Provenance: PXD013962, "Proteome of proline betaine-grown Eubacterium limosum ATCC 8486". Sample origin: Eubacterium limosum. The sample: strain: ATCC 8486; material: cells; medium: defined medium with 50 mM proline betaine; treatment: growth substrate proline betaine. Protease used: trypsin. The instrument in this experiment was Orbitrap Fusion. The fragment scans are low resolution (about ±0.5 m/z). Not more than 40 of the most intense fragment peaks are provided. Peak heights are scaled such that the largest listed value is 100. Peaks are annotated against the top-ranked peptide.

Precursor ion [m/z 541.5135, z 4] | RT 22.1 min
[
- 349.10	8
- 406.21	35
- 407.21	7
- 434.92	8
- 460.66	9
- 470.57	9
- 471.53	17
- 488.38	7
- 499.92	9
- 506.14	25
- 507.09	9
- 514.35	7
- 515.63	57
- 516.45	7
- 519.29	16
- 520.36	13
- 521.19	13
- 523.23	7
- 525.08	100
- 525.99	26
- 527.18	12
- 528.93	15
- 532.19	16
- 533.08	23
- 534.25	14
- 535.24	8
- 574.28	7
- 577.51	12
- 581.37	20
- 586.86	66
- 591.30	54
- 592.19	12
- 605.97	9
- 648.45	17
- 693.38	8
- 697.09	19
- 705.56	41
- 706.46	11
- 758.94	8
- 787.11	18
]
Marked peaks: 349.10 is y3+ +SSR, 406.21 is y4+ +G, 591.30 is y6+ +GQ, 434.92 is y8++ +NY, 648.45 is b13++, 705.56 is b14++ +N, 787.11 is b15++ +Y, 525.08 is b15+++, 586.86 is b17+++ +GQ, 574.28 is y6-NH3+, 407.21 is y4+ 13C, 592.19 is y6+ 13C
Sequence: AKDNHGGFIIGGQNYGQGSSR
Probability correct: 90%
Other candidates: none close
Elemental formula: C91H139N31O31 | Monoisotopic mass: 2162.0253 Da | Precursor error: -0.2 ppm | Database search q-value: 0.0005 | Observed mass: 2162.025 Da